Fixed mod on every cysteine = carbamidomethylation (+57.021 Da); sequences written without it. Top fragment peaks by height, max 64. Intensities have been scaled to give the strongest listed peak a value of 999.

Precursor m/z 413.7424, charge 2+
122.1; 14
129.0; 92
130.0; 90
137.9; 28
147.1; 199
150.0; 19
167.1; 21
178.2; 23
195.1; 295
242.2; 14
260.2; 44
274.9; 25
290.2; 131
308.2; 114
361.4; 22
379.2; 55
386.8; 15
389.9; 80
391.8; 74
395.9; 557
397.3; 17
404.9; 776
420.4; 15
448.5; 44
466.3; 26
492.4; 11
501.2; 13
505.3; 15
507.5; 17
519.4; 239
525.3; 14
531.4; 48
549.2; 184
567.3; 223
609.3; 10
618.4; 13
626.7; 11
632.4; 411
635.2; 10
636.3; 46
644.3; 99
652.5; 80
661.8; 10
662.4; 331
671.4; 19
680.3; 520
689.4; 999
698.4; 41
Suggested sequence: HGLASTIK 99%
Calculated monoisotopic mass: 825.4709 Da; Error: -0.7 ppm; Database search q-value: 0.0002; Species: Trichonephila clavipes; Precursor neutral mass: 825.470 Da; Order taken from the database: none
Labelled peaks: y7 689.4 | precursor-H2O(2+) 404.9 | b7 680.3 | y6 632.4 | b7-H2O 662.4 | b2 195.1 | y5 519.4 | b6 567.3 | y1 147.1 | b6-H2O 549.2 | b3-H2O 290.2 | b3 308.2 | y1-H2O 129.0 | b4 379.2 | y2 260.2 | b5 466.3 | y3 361.4 | a2 167.1

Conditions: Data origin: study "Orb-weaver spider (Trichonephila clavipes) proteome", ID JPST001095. The sample under study is from Trichonephila clavipes. The digestion used trypsin. The mass spectrometer was LTQ Orbitrap. Fragment tolerance: 0.5 m/z.